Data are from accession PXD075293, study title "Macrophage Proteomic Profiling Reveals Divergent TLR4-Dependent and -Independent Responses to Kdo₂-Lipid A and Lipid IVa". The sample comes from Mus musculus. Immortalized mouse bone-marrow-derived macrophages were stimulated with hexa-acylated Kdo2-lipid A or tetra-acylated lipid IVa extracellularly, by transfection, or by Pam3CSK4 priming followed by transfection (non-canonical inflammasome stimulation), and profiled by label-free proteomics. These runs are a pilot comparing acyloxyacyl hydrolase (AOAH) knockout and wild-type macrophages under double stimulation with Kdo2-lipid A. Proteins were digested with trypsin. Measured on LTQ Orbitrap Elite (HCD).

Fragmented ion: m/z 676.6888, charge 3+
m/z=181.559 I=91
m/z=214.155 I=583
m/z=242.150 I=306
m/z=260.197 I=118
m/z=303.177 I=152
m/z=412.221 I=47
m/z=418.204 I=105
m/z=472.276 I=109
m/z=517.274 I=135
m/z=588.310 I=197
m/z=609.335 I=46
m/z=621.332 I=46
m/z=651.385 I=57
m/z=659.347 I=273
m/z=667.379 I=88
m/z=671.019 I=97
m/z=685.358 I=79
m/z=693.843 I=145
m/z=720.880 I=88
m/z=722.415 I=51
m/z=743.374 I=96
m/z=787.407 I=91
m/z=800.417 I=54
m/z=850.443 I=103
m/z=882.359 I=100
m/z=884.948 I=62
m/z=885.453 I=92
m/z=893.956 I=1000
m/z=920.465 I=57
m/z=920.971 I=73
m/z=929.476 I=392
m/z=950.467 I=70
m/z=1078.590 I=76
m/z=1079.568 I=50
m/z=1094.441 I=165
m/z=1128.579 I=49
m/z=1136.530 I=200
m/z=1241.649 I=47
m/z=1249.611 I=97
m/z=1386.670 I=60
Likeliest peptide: (cam)-LASTLVHLGEYQAAVDGAR
How sure: 65%
Observed mass: 2027.045 Da
Peak identities:
m/z=181.559 I=91 annotation=n/a
m/z=214.155 I=583 annotation=a2
m/z=242.150 I=306 annotation=b2
m/z=260.197 I=118 annotation=n/a
m/z=303.177 I=152 annotation=y3
m/z=412.221 I=47 annotation=b4-H2O
m/z=418.204 I=105 annotation=y4
m/z=472.276 I=109 annotation=n/a
m/z=517.274 I=135 annotation=y5
m/z=588.310 I=197 annotation=y6
m/z=609.335 I=46 annotation=n/a
m/z=621.332 I=46 annotation=b11++
m/z=651.385 I=57 annotation=n/a
m/z=659.347 I=273 annotation=y7
m/z=667.379 I=88 annotation=n/a
m/z=671.019 I=97 annotation=precursor-NH3+++
m/z=685.358 I=79 annotation=b12++
m/z=693.843 I=145 annotation=y13++
m/z=720.880 I=88 annotation=b13++
m/z=722.415 I=51 annotation=n/a
m/z=743.374 I=96 annotation=y14++
m/z=787.407 I=91 annotation=y8
m/z=800.417 I=54 annotation=n/a
m/z=850.443 I=103 annotation=y16++
m/z=882.359 I=100 annotation=n/a
m/z=884.948 I=62 annotation=y17-H2O++
m/z=885.453 I=92 annotation=y17-NH3++
m/z=893.956 I=1000 annotation=y17++
m/z=920.465 I=57 annotation=y18-H2O++
m/z=920.971 I=73 annotation=y18-NH3++
m/z=929.476 I=392 annotation=y18++
m/z=950.467 I=70 annotation=y9
m/z=1078.590 I=76 annotation=b10
m/z=1079.568 I=50 annotation=n/a
m/z=1094.441 I=165 annotation=n/a
m/z=1128.579 I=49 annotation=n/a
m/z=1136.530 I=200 annotation=y11
m/z=1241.649 I=47 annotation=b11
m/z=1249.611 I=97 annotation=y12
m/z=1386.670 I=60 annotation=y13